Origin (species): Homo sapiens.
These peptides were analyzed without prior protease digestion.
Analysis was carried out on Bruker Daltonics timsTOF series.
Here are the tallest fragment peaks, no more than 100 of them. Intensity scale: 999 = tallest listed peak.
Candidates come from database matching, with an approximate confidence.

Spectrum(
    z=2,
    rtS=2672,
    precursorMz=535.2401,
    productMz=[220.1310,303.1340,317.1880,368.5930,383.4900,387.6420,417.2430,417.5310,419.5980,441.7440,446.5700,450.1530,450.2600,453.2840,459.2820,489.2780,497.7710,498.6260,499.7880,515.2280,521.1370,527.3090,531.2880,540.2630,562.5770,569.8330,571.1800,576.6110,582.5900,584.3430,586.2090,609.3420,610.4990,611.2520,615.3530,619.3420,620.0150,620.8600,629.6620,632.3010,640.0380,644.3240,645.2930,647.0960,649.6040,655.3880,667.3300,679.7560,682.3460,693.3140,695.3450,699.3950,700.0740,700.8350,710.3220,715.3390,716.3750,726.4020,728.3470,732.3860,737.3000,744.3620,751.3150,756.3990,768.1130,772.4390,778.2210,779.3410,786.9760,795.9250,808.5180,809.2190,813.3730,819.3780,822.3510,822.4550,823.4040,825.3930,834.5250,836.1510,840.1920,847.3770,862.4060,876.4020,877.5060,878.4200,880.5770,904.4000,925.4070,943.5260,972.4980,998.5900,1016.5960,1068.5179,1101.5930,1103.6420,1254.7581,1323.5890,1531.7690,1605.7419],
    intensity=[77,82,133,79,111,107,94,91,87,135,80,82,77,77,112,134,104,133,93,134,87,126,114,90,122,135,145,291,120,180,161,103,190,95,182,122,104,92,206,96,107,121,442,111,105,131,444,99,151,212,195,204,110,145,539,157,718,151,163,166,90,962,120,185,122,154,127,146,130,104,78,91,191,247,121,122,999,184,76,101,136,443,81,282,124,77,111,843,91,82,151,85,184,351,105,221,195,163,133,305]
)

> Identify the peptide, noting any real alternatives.
DMIREVCGF
ID confidence: 0.99
Other candidates: none

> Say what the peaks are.
645.29 [b5], 710.32 [y6], 716.38 [a6], 744.36 [b6], 819.38 [a7], 823.40 [y7], 847.38 [b7], 876.40 [a8], 904.40 [b8]

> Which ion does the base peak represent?
m/z 823.4040 is identified as y7, representing the last 7 residues (IREVCGF), charge 1+.

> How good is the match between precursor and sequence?
Calculated m/z: 535.2439; error: -7.1 ppm.

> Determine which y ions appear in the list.
y6 and y7.